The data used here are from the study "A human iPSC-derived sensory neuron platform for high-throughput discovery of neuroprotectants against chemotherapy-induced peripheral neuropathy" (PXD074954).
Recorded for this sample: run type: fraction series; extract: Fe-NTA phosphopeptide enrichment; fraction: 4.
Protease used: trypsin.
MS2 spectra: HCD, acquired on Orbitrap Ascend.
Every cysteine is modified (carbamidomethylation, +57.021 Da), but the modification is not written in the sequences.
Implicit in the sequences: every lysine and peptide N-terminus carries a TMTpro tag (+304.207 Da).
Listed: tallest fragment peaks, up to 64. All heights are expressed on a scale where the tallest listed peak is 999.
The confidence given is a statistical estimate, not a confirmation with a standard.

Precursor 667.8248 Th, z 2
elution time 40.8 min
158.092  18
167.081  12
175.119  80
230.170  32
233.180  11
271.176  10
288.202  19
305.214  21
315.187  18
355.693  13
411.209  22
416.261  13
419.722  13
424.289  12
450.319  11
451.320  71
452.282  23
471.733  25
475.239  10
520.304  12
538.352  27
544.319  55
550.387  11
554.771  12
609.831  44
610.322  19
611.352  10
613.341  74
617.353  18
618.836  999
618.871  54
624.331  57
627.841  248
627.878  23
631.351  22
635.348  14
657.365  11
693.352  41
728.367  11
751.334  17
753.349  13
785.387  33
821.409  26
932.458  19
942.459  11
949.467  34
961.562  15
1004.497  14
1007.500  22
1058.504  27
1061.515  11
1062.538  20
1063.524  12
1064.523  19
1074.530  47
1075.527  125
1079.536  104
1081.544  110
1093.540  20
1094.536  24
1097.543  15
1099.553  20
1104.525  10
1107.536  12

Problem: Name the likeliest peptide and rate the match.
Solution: FGDS(+79.97)QQLR
Chance of being right: 99%

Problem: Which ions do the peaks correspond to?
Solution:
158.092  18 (y1-NH3)
167.081  12 (?)
175.119  80 (y1)
230.170  32 (?)
233.180  11 (?)
271.176  10 (y2-NH3)
288.202  19 (y2)
305.214  21 (cleaved tag)
315.187  18 (?)
355.693  13 (?)
411.209  22 (?)
416.261  13 (y3)
419.722  13 (?)
424.289  12 (a1)
450.319  11 (?)
451.320  71 (?)
452.282  23 (b1)
471.733  25 (?)
475.239  10 (?)
520.304  12 (?)
538.352  27 (?)
544.319  55 (y4)
550.387  11 (?)
554.771  12 (?)
609.831  44 (?)
610.322  19 (?)
611.352  10 (?)
613.341  74 (y5-H3PO4)
617.353  18 (?)
618.836  999 (parent-H3PO4²⁺)
618.871  54 (?)
624.331  57 (b3)
627.841  248 (?)
627.878  23 (?)
631.351  22 (?)
635.348  14 (?)
657.365  11 (?)
693.352  41 (b4-H3PO4)
728.367  11 (y6-H3PO4)
751.334  17 (?)
753.349  13 (?)
785.387  33 (y7-H3PO4)
821.409  26 (b5-H3PO4)
932.458  19 (?)
942.459  11 (?)
949.467  34 (b6-H3PO4)
961.562  15 (?)
1004.497  14 (?)
1007.500  22 (?)
1058.504  27 (?)
1061.515  11 (?)
1062.538  20 (?)
1063.524  12 (?)
1064.523  19 (?)
1074.530  47 (?)
1075.527  125 (?)
1079.536  104 (?)
1081.544  110 (?)
1093.540  20 (?)
1094.536  24 (?)
1097.543  15 (?)
1099.553  20 (?)
1104.525  10 (?)
1107.536  12 (?)

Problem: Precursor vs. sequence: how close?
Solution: Calculated m/z: 667.8249; error: -0.1 ppm.

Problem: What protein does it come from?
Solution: Microtubule-actin cross-linking factor 1, isoforms 6/7 (MACF1, O94854), residues 3278 to 3285; the same sequence is also encoded elsewhere (other genes: 1).

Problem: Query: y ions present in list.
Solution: y1, y2, y3 and y4.